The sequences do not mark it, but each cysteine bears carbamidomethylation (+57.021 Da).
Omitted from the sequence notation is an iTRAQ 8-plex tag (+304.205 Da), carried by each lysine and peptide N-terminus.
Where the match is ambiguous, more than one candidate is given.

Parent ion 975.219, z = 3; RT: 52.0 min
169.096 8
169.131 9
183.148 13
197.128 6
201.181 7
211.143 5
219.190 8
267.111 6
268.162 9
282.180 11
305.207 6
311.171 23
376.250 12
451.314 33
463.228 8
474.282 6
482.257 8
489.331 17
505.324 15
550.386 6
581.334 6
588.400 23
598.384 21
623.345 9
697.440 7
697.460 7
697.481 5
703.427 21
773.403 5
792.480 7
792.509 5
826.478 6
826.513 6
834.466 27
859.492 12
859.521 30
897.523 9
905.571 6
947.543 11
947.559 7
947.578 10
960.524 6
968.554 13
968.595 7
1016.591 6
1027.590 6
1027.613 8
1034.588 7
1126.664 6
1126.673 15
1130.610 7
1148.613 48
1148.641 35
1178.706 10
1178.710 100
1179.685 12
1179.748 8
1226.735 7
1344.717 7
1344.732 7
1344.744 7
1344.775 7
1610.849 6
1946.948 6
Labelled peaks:
| m/z | ion |
|---|---|
| 451.314 | y1 |
| 598.384 | y2 |
| 697.460 | y3 |
| 826.513 | y4 |
| 897.523 | y5 |
| 968.554 | y6 |
| 1178.710 | y8 |
| 376.250 | b1 |
| 489.331 | b2 |
| 588.400 | b3 |
| 703.427 | b4 |
| 834.466 | b5 |
| 947.559 | b6 |
| 1034.588 | b7 |
| 1148.641 | b8 |
| 1344.744 | b10 |
| 581.334 | y8-NH3++ |
| 1016.591 | b7-H2O |
| 1130.610 | b8-H2O |
| 169.131 | int. PV-CO |
| 183.148 | int. PI-CO |
| 197.128 | int. PV |
| 211.143 | int. PI |
| 282.180 | int. PIA |
| 311.171 | int. NPV |
| 482.257 | int. PIAAE |
Plausible peptides: {"ALVN[+0.9840]MISNPVNSTVPIAAEVFK": 0.99}
Modified residues: deamidation on N4; Monoisotopic mass: 2922.6350 Da; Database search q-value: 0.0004; Measured neutral mass: 2922.635 Da

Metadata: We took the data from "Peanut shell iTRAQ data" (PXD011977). The sample was prepared from Arachis hypogaea. Sample details: run type: fraction series; material: shell; extract: high-pH reversed-phase peptide fraction; itraq channels: mixed treatment conditions. The protein sample was treated with trypsin for digestion. Analysis was carried out on TripleTOF 5600.